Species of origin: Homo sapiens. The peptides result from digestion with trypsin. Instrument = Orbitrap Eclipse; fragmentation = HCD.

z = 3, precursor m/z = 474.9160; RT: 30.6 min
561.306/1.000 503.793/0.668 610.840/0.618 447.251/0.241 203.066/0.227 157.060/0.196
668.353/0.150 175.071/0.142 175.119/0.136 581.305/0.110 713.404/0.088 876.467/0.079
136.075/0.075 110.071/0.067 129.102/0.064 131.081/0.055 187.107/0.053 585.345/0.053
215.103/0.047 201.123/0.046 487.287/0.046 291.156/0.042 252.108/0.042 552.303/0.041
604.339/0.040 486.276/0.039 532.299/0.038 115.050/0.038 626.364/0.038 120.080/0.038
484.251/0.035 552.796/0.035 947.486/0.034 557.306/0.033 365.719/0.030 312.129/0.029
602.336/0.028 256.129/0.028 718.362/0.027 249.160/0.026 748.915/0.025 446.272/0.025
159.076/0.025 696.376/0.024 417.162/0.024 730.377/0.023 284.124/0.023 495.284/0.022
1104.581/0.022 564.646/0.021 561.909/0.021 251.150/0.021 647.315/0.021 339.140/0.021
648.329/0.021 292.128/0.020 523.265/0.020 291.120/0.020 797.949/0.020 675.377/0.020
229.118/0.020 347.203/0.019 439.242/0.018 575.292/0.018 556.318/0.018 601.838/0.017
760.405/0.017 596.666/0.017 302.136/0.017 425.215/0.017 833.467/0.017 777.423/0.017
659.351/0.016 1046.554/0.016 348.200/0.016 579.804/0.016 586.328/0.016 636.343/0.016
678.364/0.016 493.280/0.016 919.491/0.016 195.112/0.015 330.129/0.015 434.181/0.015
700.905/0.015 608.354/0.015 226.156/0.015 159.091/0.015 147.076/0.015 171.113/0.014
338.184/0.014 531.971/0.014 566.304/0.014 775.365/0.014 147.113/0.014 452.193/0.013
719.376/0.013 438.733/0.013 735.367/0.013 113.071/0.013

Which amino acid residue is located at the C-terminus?
Arginine (R).

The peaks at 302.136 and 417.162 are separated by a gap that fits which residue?
gap=115.026; residue=aspartate (D); residue mass=115.027

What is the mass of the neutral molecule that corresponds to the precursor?
1421.726 Da = 3 × (m/z − 1.00728).

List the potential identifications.
- SDVDLYQVRTAR (0.99)

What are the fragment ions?
136.075 = Y immonium, 175.071 = a2, 175.119 = y1, 187.107 = internal-DV-CO, 201.123 = internal-DL-CO, 203.066 = b2, 215.103 = internal-DV, 229.118 = internal-DL, 284.124 = b3-H2O, 292.128 = internal-YQ, 302.136 = b3, 330.129 = internal-DVD, 347.203 = y3, 365.719 = y6^2+, 417.162 = b4, 438.733 = y7-NH3^2+, 447.251 = y7^2+, 486.276 = y4-NH3, 495.284 = y8-NH3^2+, 503.793 = y8^2+, 552.303 = y9-H2O^2+, 552.796 = y9-NH3^2+, 561.306 = y9^2+, 585.345 = y5-NH3, 601.838 = y10-H2O^2+, 610.840 = y10^2+, 659.351 = y11-H2O^2+, 668.353 = y11^2+, 713.404 = y6-NH3, 876.467 = y7-NH3, 1104.581 = y9-NH3

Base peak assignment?
m/z 561.306 is due to y9^2+, that is, the last 9 residues (DLYQVRTAR), charge 2+.

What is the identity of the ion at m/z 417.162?
The signal at m/z 417.162 is annotated b4: the first 4 residues (SDVD), charge 1+.